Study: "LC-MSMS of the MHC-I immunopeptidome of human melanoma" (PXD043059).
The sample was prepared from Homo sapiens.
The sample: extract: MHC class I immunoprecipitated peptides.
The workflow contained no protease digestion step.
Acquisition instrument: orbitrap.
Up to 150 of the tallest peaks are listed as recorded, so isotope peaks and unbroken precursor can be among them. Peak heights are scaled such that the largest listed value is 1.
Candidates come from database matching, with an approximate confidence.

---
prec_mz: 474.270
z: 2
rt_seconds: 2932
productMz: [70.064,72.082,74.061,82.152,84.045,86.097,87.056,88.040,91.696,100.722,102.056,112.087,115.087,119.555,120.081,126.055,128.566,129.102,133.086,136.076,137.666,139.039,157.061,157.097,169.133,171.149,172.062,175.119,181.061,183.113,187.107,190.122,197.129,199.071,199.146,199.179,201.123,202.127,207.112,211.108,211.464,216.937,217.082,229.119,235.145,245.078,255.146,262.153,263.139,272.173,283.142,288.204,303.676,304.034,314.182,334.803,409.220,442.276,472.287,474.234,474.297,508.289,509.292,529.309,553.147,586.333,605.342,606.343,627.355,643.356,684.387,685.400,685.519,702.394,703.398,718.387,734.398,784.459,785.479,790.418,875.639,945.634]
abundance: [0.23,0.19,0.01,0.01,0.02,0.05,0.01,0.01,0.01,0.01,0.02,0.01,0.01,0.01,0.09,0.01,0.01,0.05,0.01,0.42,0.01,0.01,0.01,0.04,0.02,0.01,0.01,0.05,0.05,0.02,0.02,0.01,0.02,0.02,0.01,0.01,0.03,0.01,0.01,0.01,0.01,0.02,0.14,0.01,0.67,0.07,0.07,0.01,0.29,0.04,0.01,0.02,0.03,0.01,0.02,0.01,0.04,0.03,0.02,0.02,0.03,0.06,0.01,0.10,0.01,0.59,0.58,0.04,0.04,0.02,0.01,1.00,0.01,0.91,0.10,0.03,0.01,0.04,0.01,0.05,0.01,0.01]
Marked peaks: 175.119 is y1, 272.173 is y2, 472.287 is y4, 529.309 is y5, 586.333 is y6, 685.400 is y7, 784.459 is y8, 263.139 is b2, 255.146 is y2-NH3, 235.145 is a2, 129.102 is int. VG-CO, 157.097 is int. VG, 171.149 is int. VV-CO, 183.113 is int. SI-H2O, 199.146 is int. VV, 201.123 is int. SI, 70.064 is P immonium, 72.082 is V immonium, 86.097 is L/I immonium, 112.087 is R-NH3 immonium, 136.076 is Y immonium, 202.127 is int. SI iso1
Ranking:
* YVVGGSIPR | very high, 99%
Mods: none; Chemical formula: C43H70N12O12; Calculated mass: 946.5236 Da; Matched intensity: 59%; Cleavages seen: 7 of 8; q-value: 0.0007; From protein: Kelch repeat and BTB domain-containing protein 4 (KBTBD4, Q9NVX7); Precursor neutral mass: 946.525 Da; Order taken from the database: S6-I7